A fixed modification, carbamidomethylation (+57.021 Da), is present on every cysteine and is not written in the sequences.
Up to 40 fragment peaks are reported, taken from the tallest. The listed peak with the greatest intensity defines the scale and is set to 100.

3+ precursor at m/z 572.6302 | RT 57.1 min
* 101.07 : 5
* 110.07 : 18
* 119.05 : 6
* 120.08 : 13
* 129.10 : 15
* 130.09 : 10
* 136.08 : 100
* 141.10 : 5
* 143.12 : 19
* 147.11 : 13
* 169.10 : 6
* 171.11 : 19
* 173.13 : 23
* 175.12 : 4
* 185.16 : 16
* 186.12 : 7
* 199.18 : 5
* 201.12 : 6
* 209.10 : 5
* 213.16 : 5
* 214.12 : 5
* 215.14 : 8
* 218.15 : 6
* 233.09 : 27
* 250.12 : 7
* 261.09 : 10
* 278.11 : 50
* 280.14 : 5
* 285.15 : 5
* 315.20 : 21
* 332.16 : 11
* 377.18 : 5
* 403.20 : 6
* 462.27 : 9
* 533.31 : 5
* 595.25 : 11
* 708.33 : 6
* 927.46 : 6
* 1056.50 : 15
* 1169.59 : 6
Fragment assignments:
- imm H, 110.07
- imm F, 120.08
- y1-18, 129.10
- y1-17, 130.09
- imm Y, 136.08
- internal PA-28, 141.10
- internal VA-28, 143.12
- y1, 147.11
- internal PA, 169.10
- internal VA, 171.11
- internal VI-28, 185.16
- internal NV-28, 186.12
- y2-17, 201.12
- internal AH, 209.10
- internal VI, 213.16
- internal NV, 214.12
- y2, 218.15
- a2, 250.12
- b2-17, 261.09
- b2, 278.11
- internal AAH, 280.14
- internal NVA, 285.15
- y3, 315.20
- b3, 377.18
- y4, 462.27
- y5, 533.31
- y9, 927.46
- y10, 1056.50
- y11, 1169.59
Proposed peptide: YNVAVIEDAAHAFPAK
Confidence in the match: very high
Elemental formula: C79H118N20O23 | Calculated monoisotopic mass: 1714.8679 Da | Precursor mass error: +0.5 ppm | Matched intensity: 79% | Backbone bonds with an ion: 10 of 15 | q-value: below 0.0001 | Observed mass: 1714.869 Da | Order not shown by the fragments: Y1-N2, A4-V5, D8-H11

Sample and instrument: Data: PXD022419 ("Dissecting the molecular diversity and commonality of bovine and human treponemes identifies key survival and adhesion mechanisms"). enzyme=trypsin. What were the spectra measured on? Q Exactive.